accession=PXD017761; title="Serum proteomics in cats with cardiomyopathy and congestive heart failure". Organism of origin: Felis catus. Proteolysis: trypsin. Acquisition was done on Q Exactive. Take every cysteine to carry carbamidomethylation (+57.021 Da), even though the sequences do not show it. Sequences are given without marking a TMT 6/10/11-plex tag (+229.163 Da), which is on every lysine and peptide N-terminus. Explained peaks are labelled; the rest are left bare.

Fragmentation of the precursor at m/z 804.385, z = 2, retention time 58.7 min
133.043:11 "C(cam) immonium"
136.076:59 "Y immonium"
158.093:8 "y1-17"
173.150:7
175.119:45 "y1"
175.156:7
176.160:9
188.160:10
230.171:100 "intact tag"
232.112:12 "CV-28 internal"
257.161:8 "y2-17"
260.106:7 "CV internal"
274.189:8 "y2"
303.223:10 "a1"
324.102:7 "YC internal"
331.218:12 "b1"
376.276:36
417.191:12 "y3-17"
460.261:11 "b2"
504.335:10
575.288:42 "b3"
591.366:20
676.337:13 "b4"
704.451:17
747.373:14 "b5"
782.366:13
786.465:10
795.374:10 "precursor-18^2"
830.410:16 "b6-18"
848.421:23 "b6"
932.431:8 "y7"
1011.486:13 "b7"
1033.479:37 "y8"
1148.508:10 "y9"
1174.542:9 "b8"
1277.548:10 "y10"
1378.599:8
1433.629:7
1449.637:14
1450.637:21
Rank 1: TEDTATYYCVR
How sure: 99%
Modifications: only the fixed ones; Bonds covered: 10 of 10; Neutral mass: 1606.755 Da; Stretches of unproven order: none